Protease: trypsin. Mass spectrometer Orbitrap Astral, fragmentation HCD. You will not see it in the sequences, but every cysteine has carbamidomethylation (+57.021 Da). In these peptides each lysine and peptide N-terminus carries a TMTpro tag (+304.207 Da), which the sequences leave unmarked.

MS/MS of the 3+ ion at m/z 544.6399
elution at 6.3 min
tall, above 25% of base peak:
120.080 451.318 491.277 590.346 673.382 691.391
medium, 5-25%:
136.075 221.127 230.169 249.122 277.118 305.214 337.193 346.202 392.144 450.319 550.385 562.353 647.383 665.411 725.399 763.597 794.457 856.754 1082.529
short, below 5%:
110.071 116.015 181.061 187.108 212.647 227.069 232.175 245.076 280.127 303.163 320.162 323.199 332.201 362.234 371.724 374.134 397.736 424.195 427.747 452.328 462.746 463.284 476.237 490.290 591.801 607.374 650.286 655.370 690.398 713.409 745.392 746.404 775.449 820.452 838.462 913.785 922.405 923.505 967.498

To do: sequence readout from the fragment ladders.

Since the precursor at m/z 544.6399 has charge 3+, its neutral mass is 1630.898 Da.

y ions: C-terminus first, starting mass water plus a proton (19.018):
y1 451.318: +432.300 = K(+304.21)
y2 550.385: +99.067 = V
y3 665.411: +115.026 = D
y4 794.457: +129.046 = E
From the final y ion to the full peptide (MH+): 837.45 = an unassigned stretch

Here is the b series, read from the N-terminus and starting from a proton (1.007):
b1 362.234: +361.227 = G with the terminal +304.21
b2 491.277: +129.043 = E
b3 590.346: +99.069 = V
b4 691.391: +101.045 = T
b5 838.462: +147.071 = F
b6 967.498: +129.036 = E
b7 1082.529: +115.031 = D
From the final b ion to the full peptide (MH+, water subtracted): 531.37 = tentatively K(+304.21) + V, order unknown

Spectrum assigned to GEVTFEDVK (calc. 1630.906 Da).

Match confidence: secure
Explained peaks: imm. F (120.080) | internal TF-CO (221.127) | internal ED (245.076) | internal TF (249.122) | internal FE (277.118) | tag ion (305.214) | b1 (362.234) | internal FED-H2O (374.134) | internal FED (392.144) | y4 2+ (397.736) | y1 (451.318) | y5-NH3 2+ (462.746) | a2 (463.284) | b2 (491.277) | y2 (550.385) | a3 (562.353) | b3 (590.346) | y3 (665.411) | b4-H2O (673.382) | b4 (691.391) | y4 (794.457) | b5-H2O (820.452) | b5 (838.462) | y5-H2O (923.505) | b6 (967.498) | b7 (1082.529)